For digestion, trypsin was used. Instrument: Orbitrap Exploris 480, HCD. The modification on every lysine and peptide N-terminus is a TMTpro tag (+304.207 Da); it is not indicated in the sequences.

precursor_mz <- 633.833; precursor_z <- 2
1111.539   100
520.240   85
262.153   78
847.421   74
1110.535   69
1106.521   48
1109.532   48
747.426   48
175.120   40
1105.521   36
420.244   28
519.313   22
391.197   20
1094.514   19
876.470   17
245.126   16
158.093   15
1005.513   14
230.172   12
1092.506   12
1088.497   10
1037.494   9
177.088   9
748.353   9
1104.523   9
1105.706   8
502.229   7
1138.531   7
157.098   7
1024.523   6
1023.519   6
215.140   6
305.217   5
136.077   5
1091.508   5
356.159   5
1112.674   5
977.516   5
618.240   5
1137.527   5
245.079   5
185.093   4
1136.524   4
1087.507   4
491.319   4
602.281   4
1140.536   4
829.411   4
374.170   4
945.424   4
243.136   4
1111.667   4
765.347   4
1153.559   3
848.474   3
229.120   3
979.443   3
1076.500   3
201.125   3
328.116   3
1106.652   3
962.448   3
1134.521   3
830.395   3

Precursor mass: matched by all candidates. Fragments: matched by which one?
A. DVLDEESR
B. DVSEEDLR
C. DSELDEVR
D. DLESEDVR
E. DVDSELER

The answer is A.

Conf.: high, 99%
Peaks accounted for: y4 = 520.24 | y2 = 262.15 | y7 = 847.42 | b4 = 747.43 | y1 = 175.12 | b1 = 420.24 | b2 = 519.31 | y3 = 391.20 | b5 = 876.47 | y2-NH3 = 245.13 | y1-NH3 = 158.09 | b6 = 1005.51 | y6 = 748.35 | y4-H2O = 502.23 | intact tag = 305.22 | a6 = 977.52 | y5-NH3 = 618.24 | internal DE = 245.08 | a2 = 491.32 | y7-H2O = 829.41 | y3-NH3 = 374.17 | a5 = 848.47 | internal LD = 229.12 | internal LD-CO = 201.13 | y7-NH3 = 830.40